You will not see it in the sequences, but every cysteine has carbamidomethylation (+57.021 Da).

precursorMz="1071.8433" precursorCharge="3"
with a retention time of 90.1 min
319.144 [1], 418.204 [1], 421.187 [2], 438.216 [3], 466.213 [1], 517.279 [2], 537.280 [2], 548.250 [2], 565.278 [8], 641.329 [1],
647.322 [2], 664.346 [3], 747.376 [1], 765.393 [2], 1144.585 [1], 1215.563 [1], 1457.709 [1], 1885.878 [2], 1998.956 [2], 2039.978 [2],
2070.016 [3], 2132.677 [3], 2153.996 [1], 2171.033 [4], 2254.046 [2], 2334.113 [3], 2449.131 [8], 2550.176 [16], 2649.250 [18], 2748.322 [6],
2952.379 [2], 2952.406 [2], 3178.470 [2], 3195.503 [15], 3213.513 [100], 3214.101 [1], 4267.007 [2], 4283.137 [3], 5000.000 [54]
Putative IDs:
* FNGFVVTDYTSINEMVDHGIGDLQEVSAR (90%)
Mass error: -0.1 ppm; Bond coverage: 11 of 28
Peak identities: 3213.513 [parent], 2649.250 [y24], 2550.176 [y23], 2449.131 [y22], 565.278 [b5], 2748.322 [y25], 2171.033 [y20], 2334.113 [y21], 664.346 [b6], 438.216 [a4], 2070.016 [y19], 2952.406 [y27], 548.250 [b5-17], 647.322 [b6-17], 765.393 [b7], 537.280 [a5], 466.213 [b4], 2153.996 [y20-17], 319.144 [b3], 1144.585 [y11], 641.329 [y12(2+)], 747.376 [b7-18]

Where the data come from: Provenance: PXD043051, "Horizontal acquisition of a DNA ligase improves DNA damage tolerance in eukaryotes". Derived from Adineta vaga. Recorded for this sample: material: whole animal soluble protein extract. Proteolysis was carried out with trypsin. MS used: timsTOF Pro.